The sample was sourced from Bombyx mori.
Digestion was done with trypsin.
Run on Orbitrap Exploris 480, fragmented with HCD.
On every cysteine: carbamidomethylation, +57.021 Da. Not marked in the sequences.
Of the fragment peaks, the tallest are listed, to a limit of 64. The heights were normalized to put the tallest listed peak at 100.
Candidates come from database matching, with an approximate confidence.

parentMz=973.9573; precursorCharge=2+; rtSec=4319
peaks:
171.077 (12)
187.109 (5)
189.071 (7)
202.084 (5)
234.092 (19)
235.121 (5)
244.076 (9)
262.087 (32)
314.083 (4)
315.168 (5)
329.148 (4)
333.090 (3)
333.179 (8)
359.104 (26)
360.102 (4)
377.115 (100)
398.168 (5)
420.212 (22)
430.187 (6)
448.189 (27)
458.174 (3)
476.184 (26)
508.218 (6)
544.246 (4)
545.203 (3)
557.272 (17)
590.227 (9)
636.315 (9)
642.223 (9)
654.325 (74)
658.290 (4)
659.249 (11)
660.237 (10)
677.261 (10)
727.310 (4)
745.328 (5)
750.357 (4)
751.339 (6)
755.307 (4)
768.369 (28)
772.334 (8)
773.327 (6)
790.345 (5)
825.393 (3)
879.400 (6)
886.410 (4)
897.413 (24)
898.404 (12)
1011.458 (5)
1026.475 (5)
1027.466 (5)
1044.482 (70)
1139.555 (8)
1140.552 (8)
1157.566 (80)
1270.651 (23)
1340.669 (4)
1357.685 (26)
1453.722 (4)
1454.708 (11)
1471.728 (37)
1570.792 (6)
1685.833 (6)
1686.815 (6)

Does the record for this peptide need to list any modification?
Nope.

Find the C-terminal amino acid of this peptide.
Residue: lysine (K).

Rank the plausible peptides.
  CTDVNSIIFENPHSGEK (prob. 99%)

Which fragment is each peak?
int(NS): 202.084
a(2): 234.092
int(PH): 235.121
b(2)-H2O: 244.076
b(2): 262.087
y(3)-H2O: 315.168
int(DVN): 329.148
y(3): 333.179
b(3)-H2O: 359.104
b(3): 377.115
y(4): 420.212
a(4): 448.189
b(4)-H2O: 458.174
b(4): 476.184
int(PHSGE): 508.218
y(5): 557.272
b(5): 590.227
y(6)-H2O: 636.315
y(6): 654.325
b(6)-H2O: 659.249
b(6)-NH3: 660.237
b(6): 677.261
y(7)-H2O: 750.357
y(7)-NH3: 751.339
y(7): 768.369
b(7)-H2O: 772.334
b(7): 790.345
y(8)-H2O: 879.400
b(8)-NH3: 886.410
y(8): 897.413
y(9)-H2O: 1026.475
y(9): 1044.482
y(10)-H2O: 1139.555
y(10)-H2O isotope: 1140.552
y(10): 1157.566
y(11): 1270.651
y(12)-NH3: 1340.669
y(12): 1357.685
y(13)-H2O: 1453.722
y(13)-NH3: 1454.708
y(13): 1471.728
y(14): 1570.792
y(15): 1685.833

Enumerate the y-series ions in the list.
y3, y4, y5, y6, y7, y8, y9, y10, y11, y12, y13, y14 and y15.

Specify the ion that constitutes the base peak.
Assignment for m/z 377.115: b(3), i.e. the first 3 residues (CTD), charge 1+.

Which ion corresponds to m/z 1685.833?
The peak at m/z 1685.833 comes from y(15), that is, the last 15 residues (DVNSIIFENPHSGEK), charge 1+.

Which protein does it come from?
Apolipophorins (A0A8R2AHC4), residues 270 to 286 (not unique: other genes encoding it, 1).